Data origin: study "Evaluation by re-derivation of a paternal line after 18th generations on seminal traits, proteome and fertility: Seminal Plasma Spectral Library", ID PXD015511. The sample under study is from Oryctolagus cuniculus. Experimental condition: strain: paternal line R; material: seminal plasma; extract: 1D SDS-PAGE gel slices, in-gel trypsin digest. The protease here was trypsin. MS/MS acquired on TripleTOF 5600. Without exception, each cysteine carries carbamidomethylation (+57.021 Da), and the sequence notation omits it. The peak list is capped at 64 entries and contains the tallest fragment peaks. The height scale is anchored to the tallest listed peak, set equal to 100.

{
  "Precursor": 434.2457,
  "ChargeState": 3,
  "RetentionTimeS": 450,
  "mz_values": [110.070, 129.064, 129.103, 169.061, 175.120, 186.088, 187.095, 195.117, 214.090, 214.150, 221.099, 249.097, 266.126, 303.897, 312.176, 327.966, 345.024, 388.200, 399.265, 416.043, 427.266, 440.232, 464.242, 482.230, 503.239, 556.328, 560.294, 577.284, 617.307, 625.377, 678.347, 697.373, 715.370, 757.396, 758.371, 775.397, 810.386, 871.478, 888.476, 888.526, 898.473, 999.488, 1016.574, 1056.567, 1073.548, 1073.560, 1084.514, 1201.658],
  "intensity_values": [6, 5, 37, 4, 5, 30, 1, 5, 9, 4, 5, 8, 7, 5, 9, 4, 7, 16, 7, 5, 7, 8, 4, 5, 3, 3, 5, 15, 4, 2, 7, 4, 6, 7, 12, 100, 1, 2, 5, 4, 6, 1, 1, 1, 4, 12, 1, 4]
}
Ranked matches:
#1 VKGQIPTHQHR (prob. 0.99)
PTMs: none
Elemental formula: C56H93N21O15
Explained intensity: 61%
Bonds covered: 9 of 10
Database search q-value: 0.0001
Protein match: Ectonucleoside triphosphate diphosphohydrolase 3 (ENTPD3, G1SZ11)
Protein's organism: Oryctolagus cuniculus
Fragment matches: 775.397 y6; 186.088 int. GQ; 388.200 y6++; 577.284 y4; 1073.560 y9; 758.371 y6-NH3; 312.176 y2; 440.232 y3; 266.126 int. HQ; 757.396 y6-H2O; 678.347 y5; 427.266 int. KGQI; 110.070 Imm-H; 888.476 y7; 175.120 y1; 1201.658 y10